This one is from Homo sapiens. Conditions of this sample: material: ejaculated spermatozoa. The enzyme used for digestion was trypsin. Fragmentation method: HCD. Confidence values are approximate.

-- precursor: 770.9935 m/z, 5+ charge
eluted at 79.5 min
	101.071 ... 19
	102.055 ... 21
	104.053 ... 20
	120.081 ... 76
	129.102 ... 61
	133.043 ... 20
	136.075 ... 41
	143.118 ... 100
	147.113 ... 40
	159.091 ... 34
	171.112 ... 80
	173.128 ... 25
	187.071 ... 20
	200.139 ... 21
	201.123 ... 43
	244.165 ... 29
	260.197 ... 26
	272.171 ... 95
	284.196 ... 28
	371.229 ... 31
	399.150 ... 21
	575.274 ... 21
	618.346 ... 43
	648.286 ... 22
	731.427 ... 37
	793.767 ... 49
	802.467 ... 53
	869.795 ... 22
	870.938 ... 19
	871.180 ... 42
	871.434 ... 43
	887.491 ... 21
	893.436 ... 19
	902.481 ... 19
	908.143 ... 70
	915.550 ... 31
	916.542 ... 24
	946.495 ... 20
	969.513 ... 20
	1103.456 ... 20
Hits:
* AVISPDGEC[+57.0215]SIDDLSFYVNRLSSLVIQM[+15.9949]AHKEIK (uncertain)
Observed mass: 3849.931 Da
Interpreted peaks: 143.12 a2 | 171.11 b2 | 120.08 immonium F | 908.14 y23^3 | 129.10 y1-18 | 793.77 y20^3 | 201.12 internal IS | 136.08 immonium Y | 147.11 y1 | 371.23 b4 | 284.20 b3 | 260.20 y2 | 173.13 internal IS-28 | 869.80 y22^3 | 102.06 immonium E | 399.15 internal PDGE | 187.07 internal GE | 104.05 immonium M | 133.04 immonium C(cam) | 101.07 immonium Q